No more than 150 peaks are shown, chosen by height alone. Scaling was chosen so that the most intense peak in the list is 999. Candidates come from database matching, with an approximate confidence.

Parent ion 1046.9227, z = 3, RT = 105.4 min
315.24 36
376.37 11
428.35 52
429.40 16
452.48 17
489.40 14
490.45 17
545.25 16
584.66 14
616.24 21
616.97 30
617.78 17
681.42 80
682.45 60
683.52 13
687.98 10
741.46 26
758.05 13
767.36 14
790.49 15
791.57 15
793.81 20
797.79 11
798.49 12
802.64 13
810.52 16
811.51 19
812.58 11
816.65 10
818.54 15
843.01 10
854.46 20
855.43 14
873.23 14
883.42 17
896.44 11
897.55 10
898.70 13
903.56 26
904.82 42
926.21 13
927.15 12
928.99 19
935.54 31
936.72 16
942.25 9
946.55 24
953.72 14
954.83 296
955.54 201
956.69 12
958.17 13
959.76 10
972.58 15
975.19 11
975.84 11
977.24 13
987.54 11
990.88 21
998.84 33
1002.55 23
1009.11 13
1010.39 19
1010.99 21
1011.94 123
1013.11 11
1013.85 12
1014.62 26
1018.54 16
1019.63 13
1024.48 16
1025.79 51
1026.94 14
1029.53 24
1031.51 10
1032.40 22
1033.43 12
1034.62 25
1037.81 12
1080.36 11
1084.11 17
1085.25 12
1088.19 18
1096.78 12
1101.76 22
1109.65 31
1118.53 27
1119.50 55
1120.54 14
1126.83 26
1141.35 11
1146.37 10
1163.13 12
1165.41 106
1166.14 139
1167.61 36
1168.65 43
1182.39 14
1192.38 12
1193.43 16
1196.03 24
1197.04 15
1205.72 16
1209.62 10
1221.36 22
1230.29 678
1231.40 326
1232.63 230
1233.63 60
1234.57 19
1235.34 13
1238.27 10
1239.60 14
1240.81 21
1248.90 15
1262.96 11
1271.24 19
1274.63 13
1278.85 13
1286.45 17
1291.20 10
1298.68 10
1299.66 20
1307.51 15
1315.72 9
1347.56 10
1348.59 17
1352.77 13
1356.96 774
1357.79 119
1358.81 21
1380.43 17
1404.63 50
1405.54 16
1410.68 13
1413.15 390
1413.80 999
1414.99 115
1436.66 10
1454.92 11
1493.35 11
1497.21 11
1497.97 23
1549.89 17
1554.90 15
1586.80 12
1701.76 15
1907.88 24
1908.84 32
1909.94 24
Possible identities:
- [+229.1629]-ATFLQISQ[+0.9840]IPQENSAIK[+229.1629]EPGVLPAQ (low)
- [+229.1629]-ATFLQISQIPQEN[+0.9840]SAIK[+229.1629]EPGVLPAQ (very low)
- [+229.1629]-ATFLQISQIPQ[+0.9840]ENSAIK[+229.1629]EPGVLPAQ (very low)
From protein: 1-acyl-sn-glycerol-3-phosphate acyltransferase beta (Agpat2, Q8K3K7); Species: Mus musculus; Precursor neutral mass: 3137.746 Da
Marked peaks (top candidate): 315.24: y3, 428.35: y4, 681.42: y7, 1167.61: y9, 1118.53: y19++, 903.56: b6, 1119.50: b8, 1165.41: b17++, 1413.15: b22++, 1109.65: y19-H2O++, 1166.14: y20-H2O++, 429.40: y4 iso1, 1120.54: b8 iso1

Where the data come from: The analysed material came from Mus musculus. The protease here was trypsin. Instrument: LTQ Orbitrap Velos; fragmentation: CID. Fragments were measured at unit resolution, so match them within 0.5 m/z.